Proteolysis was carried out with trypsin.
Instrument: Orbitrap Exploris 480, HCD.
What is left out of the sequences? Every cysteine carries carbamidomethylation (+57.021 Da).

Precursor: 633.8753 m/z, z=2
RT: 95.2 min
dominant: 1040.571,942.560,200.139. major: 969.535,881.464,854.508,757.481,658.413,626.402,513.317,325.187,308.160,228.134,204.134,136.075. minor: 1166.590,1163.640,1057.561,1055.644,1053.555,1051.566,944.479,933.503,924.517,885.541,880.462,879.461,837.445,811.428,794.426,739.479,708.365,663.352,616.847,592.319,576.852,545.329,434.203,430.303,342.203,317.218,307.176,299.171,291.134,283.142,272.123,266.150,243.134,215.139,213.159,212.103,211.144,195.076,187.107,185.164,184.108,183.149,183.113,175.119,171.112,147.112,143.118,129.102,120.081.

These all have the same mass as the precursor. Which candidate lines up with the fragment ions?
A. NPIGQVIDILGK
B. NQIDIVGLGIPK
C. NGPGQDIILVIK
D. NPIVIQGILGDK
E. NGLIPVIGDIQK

A, NPIGQVIDILGK. Matched b and y ions stand at 14 for A, 2 for B, 2 for C, 7 for D and 2 for E.

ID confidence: firm, 99%
Ion assignments:
mz,ion
129.102,y1-H2O
147.112,y1
184.108,a2
187.107,y2-NH3
195.076,b2-NH3
204.134,y2
212.103,b2
307.176,b3-H2O
308.160,b3-NH3
317.218,y3
325.187,b3
342.203,int. IDI
430.303,y4
545.329,y5
576.852,y11²⁺
658.413,y6
757.481,y7
837.445,b8
885.541,y8
933.503,b9-NH3
942.560,y9
1055.644,y10
Likely also present: NLADDILPQLR, 2+, precursor 634.35. Ions: y1 175.119, b2 228.134, b3 299.171, y4 513.317, y5 626.402, y6 739.479, y7 854.508, y8 969.535, y9 1040.571